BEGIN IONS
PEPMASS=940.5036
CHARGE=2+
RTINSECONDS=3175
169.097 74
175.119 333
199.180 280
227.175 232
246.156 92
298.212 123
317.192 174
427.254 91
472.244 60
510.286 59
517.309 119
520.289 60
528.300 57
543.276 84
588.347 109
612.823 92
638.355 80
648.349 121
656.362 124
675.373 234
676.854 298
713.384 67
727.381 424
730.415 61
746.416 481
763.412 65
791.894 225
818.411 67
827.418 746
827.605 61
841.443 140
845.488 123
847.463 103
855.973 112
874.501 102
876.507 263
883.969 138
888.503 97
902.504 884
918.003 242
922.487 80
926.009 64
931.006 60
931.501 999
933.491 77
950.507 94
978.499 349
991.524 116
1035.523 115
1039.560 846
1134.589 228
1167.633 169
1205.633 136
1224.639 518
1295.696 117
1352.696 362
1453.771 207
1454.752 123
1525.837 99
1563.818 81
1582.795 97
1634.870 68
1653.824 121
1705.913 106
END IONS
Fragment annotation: y(1) +R at 175.119; y(2) +A at 246.156; y(3) +A at 317.192; y(5) +TV at 517.309; y(6) +A at 588.347; y(7) +S at 675.373; y(8) +A at 746.416; y(9) +V at 845.488; y(10) +G at 902.504; y(11) +H at 1039.560; y(11)²⁺ at 520.289; y(12) +Q at 1167.633; y(13) +G at 1224.639; y(13)²⁺ at 612.823; y(14) +A at 1295.696; y(14)²⁺ at 648.349; y(15) +G at 1352.696; y(15)²⁺ at 676.854; y(16) +T at 1453.771; y(16)²⁺ at 727.381; y(17) +E at 1582.795; y(17)²⁺ at 791.894; y(18) +A at 1653.824; y(18)²⁺ at 827.418; y(19)²⁺ +I at 883.969; b(2) +II at 227.175; b(3) +A at 298.212; b(4) +E at 427.254; b(5) +T at 528.300; b(7) +GA at 656.362; b(8) +G at 713.384; b(9) +Q at 841.443; b(10) +H at 978.499; b(11) +G at 1035.523; b(12) +V at 1134.589; b(13) +A at 1205.633; b(17) at 1563.818; b(18) +A at 1634.870; b(19) +A at 1705.913; y(18)-H2O²⁺ at 818.411; b(5)-H2O at 510.286; b(7)-H2O at 638.355; a(2) at 199.180; a(10) at 950.507; parent-H2O²⁺ at 931.501
Peptide call: IIAETGAGQHGVASATVAAR
Certainty: 99%
Alternative assignments: -
Modified residues: none | Monoisotopic mass: 1878.9912 Da | Error: +0.8 ppm | Cleavages seen: 18 of 19 | Neutral mass: 1878.993 Da

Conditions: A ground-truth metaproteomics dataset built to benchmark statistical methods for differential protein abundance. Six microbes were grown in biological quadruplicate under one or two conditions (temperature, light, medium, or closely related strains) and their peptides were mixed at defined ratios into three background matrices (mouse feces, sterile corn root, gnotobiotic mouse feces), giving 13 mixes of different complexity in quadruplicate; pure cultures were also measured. Proteins were subjected to digestion with trypsin. Data were collected with HCD fragmentation on Orbitrap Exploris 480.